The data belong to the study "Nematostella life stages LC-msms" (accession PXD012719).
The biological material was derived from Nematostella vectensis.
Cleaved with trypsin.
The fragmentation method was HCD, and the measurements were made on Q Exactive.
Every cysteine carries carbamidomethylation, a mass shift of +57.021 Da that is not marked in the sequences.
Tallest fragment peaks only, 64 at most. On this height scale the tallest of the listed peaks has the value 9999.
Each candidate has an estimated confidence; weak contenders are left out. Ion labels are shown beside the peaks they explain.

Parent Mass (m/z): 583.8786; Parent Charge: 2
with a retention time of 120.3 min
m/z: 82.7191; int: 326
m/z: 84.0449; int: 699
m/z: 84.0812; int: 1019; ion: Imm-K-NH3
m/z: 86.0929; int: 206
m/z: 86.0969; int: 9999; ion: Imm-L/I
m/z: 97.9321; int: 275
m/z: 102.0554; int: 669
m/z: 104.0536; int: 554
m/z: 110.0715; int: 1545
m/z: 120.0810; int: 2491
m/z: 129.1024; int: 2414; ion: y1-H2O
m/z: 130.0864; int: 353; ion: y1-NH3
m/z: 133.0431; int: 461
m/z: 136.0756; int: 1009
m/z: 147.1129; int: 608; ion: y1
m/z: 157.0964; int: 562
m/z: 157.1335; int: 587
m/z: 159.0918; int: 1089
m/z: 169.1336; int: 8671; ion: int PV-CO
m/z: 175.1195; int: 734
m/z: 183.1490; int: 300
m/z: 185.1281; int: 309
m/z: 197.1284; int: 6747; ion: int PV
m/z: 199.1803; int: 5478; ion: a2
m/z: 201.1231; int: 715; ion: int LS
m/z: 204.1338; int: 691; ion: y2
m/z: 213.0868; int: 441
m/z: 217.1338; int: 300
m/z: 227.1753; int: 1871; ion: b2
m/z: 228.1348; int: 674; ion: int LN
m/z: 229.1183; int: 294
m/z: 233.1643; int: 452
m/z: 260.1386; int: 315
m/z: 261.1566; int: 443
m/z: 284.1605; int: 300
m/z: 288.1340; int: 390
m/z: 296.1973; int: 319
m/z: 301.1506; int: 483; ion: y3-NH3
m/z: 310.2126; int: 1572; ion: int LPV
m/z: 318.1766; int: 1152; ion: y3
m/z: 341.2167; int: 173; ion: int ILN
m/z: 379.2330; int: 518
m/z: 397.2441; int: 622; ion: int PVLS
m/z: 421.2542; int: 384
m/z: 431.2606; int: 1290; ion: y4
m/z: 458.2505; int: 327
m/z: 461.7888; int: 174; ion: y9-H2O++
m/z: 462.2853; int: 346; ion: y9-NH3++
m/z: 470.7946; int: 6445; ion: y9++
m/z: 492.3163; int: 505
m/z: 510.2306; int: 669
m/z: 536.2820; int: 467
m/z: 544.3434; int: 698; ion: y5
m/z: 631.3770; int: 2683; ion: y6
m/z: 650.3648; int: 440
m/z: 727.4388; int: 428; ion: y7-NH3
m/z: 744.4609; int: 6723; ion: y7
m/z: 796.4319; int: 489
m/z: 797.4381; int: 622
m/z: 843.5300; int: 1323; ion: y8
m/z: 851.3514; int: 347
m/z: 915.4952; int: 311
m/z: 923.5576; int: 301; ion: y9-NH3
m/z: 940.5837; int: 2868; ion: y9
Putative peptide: LLPVLSILNGK
Estimated confidence: very high, 99%
Mods: none; Formula: C55H99N13O14; Calculated monoisotopic mass: 1165.7434 Da; Precursor mass error: -0.7 ppm; Intensity explained: 77%; Cleavages seen: 9 of 10; Source protein: V-type proton ATPase subunit H (NEMVEDRAFT_v1g164874, A7S0D1); Species: Nematostella vectensis; Neutral mass: 1165.743 Da; Residues the ladder does not order: none